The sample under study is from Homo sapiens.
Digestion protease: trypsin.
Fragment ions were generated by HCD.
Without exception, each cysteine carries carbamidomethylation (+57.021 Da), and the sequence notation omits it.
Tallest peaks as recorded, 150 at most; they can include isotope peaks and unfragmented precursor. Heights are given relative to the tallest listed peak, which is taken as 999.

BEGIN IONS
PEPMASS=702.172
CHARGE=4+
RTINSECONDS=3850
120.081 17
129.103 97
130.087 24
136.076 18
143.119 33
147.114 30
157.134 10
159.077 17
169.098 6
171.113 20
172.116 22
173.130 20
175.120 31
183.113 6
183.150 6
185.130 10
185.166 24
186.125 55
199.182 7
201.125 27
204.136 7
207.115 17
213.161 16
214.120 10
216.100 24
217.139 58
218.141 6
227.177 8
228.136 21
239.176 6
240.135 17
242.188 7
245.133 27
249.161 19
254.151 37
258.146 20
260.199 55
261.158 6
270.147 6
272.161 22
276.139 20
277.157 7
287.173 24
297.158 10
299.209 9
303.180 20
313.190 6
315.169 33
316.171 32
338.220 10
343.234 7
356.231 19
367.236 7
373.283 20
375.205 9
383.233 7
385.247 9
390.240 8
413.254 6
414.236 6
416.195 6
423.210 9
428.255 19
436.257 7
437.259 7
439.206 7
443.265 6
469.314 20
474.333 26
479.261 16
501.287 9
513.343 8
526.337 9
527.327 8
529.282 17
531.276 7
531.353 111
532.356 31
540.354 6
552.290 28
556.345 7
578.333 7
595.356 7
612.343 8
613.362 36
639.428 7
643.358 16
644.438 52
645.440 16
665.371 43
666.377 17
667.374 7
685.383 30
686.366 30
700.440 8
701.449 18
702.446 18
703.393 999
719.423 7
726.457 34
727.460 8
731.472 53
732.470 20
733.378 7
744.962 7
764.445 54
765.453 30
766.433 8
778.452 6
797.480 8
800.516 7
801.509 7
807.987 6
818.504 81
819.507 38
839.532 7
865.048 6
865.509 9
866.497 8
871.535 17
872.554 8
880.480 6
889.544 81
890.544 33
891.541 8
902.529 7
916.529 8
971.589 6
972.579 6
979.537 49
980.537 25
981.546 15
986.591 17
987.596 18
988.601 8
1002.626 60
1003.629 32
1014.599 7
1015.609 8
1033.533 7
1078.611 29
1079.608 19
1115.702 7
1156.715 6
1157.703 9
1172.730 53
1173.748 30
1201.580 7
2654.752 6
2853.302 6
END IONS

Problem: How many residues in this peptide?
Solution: Peptide length = 28 residues.

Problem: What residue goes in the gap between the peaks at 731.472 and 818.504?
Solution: A gap of 87.032 fits serine (S), residue mass 87.032.

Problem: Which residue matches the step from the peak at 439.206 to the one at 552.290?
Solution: The separation is 113.084, consistent with leucine or isoleucine (L/I) at residue mass 113.084.

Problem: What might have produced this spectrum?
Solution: M[Oxidation]KYILVTGGVISGIGKGIIASSIGTILK (prob. 99%)

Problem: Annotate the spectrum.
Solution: 147.11 (y1), 260.20 (y2), 373.28 (y3), 474.33 (y4), 531.35 (y5), 644.44 (y6), 731.47 (y7), 818.50 (y8), 889.54 (y9), 1002.63 (y10), 1115.70 (y11), 1172.73 (y12), 276.14 (b2), 439.21 (b3), 552.29 (b4), 665.37 (b5), 764.45 (b6), 979.54 (b9), 1078.61 (b10), 902.53 (b18++), 129.10 (y1-H2O), 130.09 (y1-NH3), 242.19 (y2-H2O), 513.34 (y5-H2O), 871.54 (y9-H2O), 375.21 (b3-CH4SO), 700.44 (b6-CH4SO), 1014.60 (b10-CH4SO), 143.12 (internal-GI-CO), 157.13 (internal-IA-CO), 159.08 (internal-TG), 171.11 (internal-GI), 173.13 (internal-VT-CO), 183.11 (internal-VT-H2O), 185.13 (internal-IA), 185.17 (internal-LV-CO), 186.13 (internal-GK), 199.18 (internal-IL-CO), 201.13 (internal-VT), 213.16 (internal-LV), 214.12 (internal-GGV), 216.10 (internal-TGG), 227.18 (internal-IL), 228.14 (internal-GIG), 240.14 (internal-VTG-H2O), 249.16 (internal-YI-CO), 254.15 (internal-IAS-H2O), 258.15 (internal-VTG), 272.16 (internal-IAS), 277.16 (internal-YI), 299.21 (internal-IGK), 315.17 (internal-VTGG), 356.23 (internal-GIGK), 385.25 (internal-IIAS), 390.24 (internal-YIL), 136.08 (imm. Y), 532.36 (y5 isotope), 645.44 (y6 isotope), 666.38 (b5 isotope), 667.37 (b5 2nd isotope), 732.47 (y7 isotope), 765.45 (b6 isotope), 819.51 (y8 isotope), 890.54 (y9 isotope), 891.54 (y9 2nd isotope), 980.54 (b9 isotope), 981.55 (b9 2nd isotope), 1003.63 (y10 isotope), 1015.61 (b10-CH4SO isotope), 1079.61 (b10 isotope)

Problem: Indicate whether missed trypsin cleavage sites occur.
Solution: 2 missed: after K2 and K16.

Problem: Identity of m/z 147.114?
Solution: m/z 147.114 = y1; the last residue (K), charge 1+.

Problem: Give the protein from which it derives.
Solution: CTP synthase 2 (CTPS2, Q9NRF8), residues 1 to 28.

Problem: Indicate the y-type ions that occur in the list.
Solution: y1, y2, y3, y4, y5, y6, y7, y8, y9, y10, y11 and y12.